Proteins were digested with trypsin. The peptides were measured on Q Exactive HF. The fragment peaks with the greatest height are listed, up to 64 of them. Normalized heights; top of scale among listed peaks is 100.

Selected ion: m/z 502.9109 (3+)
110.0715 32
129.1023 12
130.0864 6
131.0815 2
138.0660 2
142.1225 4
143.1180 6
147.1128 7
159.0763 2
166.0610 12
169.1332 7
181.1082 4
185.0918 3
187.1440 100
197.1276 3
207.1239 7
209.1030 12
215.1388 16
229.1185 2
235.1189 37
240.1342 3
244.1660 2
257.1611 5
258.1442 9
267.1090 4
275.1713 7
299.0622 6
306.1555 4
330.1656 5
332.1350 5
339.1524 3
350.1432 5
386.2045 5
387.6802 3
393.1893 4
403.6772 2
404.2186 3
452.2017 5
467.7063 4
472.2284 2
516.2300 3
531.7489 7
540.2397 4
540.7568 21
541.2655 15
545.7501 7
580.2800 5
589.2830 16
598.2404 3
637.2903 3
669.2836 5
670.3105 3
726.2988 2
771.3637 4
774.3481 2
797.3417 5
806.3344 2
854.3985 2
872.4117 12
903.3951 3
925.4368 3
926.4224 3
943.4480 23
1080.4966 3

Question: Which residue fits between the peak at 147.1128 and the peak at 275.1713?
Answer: Difference 128.0585, in line with glutamine (Q) (residue mass 128.0586).

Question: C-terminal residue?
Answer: That is lysine (K).

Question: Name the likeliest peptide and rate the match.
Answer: TLDPHATTEHEQK
Confidence: 0.99
Next best: none in contention

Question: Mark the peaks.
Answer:
| m/z | ion |
|---|---|
| 147.11 | y1 |
| 275.17 | y2 |
| 670.31 | y5 |
| 771.36 | y6 |
| 872.41 | y7 |
| 943.45 | y8 |
| 472.23 | y8++ |
| 1080.50 | y9 |
| 540.76 | y9++ |
| 589.28 | y10++ |
| 393.19 | y10+++ |
| 215.14 | b2 |
| 330.17 | b3 |
| 129.10 | y1-H2O |
| 130.09 | y1-NH3 |
| 257.16 | y2-H2O |
| 258.14 | y2-NH3 |
| 386.20 | y3-H2O |
| 854.40 | y7-H2O |
| 925.44 | y8-H2O |
| 926.42 | y8-NH3 |
| 531.75 | y9-H2O++ |
| 580.28 | y10-H2O++ |
| 197.13 | b2-H2O |
| 187.14 | a2 |
| 181.11 | int(HA-CO) |
| 207.12 | int(PH-CO) |
| 209.10 | int(HA) |
| 229.12 | int(LD) |
| 235.12 | int(PH) |
| 267.11 | int(EH) |
| 306.16 | int(PHA) |
| 350.14 | int(DPH) |
| 637.29 | int(PHATTE) |
| 110.07 | imm H |